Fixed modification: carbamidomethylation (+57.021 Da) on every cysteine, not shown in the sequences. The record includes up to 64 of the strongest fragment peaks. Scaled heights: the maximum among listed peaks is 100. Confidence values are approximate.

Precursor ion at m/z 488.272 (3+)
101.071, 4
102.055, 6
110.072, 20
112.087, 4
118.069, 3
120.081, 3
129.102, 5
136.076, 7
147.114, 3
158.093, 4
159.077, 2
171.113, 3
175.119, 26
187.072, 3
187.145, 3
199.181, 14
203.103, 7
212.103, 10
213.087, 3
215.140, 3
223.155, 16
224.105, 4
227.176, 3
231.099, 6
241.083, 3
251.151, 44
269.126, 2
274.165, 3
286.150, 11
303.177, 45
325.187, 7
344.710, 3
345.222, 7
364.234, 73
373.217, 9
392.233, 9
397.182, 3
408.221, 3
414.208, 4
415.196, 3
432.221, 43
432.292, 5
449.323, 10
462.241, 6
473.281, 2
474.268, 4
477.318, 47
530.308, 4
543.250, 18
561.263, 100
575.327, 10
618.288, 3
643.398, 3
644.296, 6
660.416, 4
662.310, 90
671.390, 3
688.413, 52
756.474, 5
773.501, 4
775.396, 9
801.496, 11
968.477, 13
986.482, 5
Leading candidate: ILHLPNLTEEQR (high, 99%)
Modifications: none | Molecular formula: C64H107N19O20 | Matched intensity: 86% | Protein match: Immunoglobulin G-binding protein A (spa, P38507) | Taxon: Staphylococcus aureus
What each peak is:
y1 175.119
y2 303.177
y3 432.221
y4 561.263
y5 662.310
y6 775.396
y8 986.482
b2 227.176
b3 364.234
b4 477.318
b6 688.413
b6 2+ 344.710
b7 801.496
y1-NH3 158.093
y2-NH3 286.150
y3-H2O 414.208
y3-NH3 415.196
y4-H2O 543.250
y5-H2O 644.296
y8-H2O 968.477
b6-NH3 671.390
a2 199.181
a4 449.323
a6 660.416
a7 773.501
int LT-CO 187.145
int TE-CO 203.103
int PN 212.103
int TE-H2O 213.087
int LT 215.140
int LH-CO 223.155
int TE 231.099
int LH 251.151
int LPN 325.187
Q immonium 101.071
E immonium 102.055
H immonium 110.072
R-NH3 immonium 112.087

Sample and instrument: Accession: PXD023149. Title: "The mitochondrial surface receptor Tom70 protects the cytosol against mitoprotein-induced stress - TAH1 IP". organism=Saccharomyces cerevisiae. Protein digestion was performed with trypsin. Instrument = Q Exactive HF. Charge deconvolution was applied to those fragments whose charge was readable.